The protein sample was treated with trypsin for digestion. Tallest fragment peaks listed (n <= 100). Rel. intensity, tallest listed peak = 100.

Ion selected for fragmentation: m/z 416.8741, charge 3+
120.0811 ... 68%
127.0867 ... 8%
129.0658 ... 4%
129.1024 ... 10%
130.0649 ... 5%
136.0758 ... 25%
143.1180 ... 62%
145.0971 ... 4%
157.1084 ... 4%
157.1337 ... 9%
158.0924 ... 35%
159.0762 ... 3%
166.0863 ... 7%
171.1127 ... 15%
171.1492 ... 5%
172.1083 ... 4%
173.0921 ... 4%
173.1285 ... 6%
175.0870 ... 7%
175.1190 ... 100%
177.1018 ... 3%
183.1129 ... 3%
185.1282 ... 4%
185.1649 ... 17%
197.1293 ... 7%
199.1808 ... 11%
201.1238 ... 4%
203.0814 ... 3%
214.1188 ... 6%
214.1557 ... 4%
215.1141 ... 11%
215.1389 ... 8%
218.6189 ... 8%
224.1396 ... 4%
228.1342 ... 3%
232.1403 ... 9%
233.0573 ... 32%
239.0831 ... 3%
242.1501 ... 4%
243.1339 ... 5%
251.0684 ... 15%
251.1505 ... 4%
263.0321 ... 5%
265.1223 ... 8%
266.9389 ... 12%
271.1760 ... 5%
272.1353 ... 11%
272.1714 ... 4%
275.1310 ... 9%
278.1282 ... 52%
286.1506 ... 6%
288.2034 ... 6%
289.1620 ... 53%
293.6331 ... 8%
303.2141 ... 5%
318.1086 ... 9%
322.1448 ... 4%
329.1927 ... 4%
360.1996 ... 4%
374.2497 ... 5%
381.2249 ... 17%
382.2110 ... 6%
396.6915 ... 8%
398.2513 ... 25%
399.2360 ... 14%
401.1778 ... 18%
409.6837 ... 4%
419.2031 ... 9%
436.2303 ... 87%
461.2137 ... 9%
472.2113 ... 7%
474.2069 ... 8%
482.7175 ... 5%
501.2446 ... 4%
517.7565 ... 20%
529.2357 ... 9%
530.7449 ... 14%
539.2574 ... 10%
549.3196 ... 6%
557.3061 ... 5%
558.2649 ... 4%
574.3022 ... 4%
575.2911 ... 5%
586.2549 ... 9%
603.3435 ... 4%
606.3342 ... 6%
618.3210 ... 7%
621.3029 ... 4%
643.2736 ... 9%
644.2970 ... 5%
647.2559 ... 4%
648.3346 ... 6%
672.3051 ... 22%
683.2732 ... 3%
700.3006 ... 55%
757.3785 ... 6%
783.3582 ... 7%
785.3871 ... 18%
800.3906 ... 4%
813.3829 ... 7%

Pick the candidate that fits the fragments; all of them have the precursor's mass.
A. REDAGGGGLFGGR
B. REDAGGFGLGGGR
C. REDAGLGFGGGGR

A, which is REDAGGGGLFGGR.

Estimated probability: 99%
Peak annotations:
120.0811 → immonium F
129.0658 → internal AG
143.1180 → internal GL-CO
157.1084 → y1-H2O
158.0924 → y1-NH3
171.1127 → internal GL
175.1190 → y1
215.1141 → y2-NH3
218.6189 → y4++
228.1342 → internal GGL
232.1403 → y2
265.1223 → b5++
272.1353 → y3-NH3
286.1506 → b2
289.1620 → y3
293.6331 → b6++
322.1448 → b7++
401.1778 → b3
419.2031 → y4-NH3
436.2303 → y4
472.2113 → b4
501.2446 → a5
529.2357 → b5
549.3196 → y5
558.2649 → a6
586.2549 → b6
606.3342 → y6
643.2736 → b7
672.3051 → a8
683.2732 → b8-NH3
700.3006 → b8
785.3871 → a9
813.3829 → b9